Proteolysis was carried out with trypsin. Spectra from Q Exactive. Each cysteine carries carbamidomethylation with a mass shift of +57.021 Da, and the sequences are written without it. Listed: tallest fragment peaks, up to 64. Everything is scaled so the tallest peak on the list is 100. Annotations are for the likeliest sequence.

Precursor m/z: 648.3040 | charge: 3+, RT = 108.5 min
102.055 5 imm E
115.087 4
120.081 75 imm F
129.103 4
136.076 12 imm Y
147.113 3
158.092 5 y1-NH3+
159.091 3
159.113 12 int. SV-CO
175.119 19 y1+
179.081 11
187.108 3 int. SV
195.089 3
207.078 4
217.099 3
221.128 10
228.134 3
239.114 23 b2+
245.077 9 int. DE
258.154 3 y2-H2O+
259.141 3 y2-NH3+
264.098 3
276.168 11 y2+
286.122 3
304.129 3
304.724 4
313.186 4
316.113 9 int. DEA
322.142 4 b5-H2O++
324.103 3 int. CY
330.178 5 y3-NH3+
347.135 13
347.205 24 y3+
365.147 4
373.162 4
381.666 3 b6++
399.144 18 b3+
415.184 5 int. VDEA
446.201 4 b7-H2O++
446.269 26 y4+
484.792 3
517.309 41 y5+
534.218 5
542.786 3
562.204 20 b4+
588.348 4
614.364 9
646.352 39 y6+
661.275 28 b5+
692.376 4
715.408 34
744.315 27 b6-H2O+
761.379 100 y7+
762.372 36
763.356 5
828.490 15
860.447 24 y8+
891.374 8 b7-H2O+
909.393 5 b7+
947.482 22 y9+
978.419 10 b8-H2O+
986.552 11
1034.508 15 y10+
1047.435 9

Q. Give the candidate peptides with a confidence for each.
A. THCYVTFSSVDEAVATR
Posterior probability: 0.99

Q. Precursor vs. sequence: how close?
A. The deviation from the calculated m/z of 648.3036 is +0.6 ppm.

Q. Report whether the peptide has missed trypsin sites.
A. It has none.

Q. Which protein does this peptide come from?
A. SAP domain containing protein (SHCRBa_024_F14_R_340, A0A059Q0D7, Saccharum hybrid), residues 571 to 587.

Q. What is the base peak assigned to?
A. m/z 761.379 is identified as y7+, representing the last 7 residues (DEAVATR), charge 1+.